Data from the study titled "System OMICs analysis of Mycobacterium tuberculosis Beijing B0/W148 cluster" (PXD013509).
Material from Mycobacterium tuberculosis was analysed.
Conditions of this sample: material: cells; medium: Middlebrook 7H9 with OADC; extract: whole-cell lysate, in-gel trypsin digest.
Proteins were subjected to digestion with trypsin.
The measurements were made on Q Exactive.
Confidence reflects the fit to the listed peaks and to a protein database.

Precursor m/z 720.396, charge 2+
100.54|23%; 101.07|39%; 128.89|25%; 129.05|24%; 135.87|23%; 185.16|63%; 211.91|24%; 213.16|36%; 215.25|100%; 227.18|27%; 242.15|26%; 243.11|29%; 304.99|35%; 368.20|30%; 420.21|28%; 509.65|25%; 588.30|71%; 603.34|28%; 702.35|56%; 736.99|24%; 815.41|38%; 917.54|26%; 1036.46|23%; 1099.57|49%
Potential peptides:
1) VLQNGLINPADASK (confidence 90%)
Mods: none
Formula: C62H106N18O21
Backbone bonds with an ion: 5 of 13
Source protein: Trehalose monomycolate exporter MmpL3 (mmpL3, P9WJV5)
Protein's organism: Mycobacterium tuberculosis
Observed mass: 1438.777 Da
Order not shown by the fragments: V1-L2, N4-I7, P9-A10, D11-K14
Peak assignments:
420.21	y4
588.30	y6
702.35	y7
1099.57	y11
213.16	b2
185.16	a2
101.07	imm Q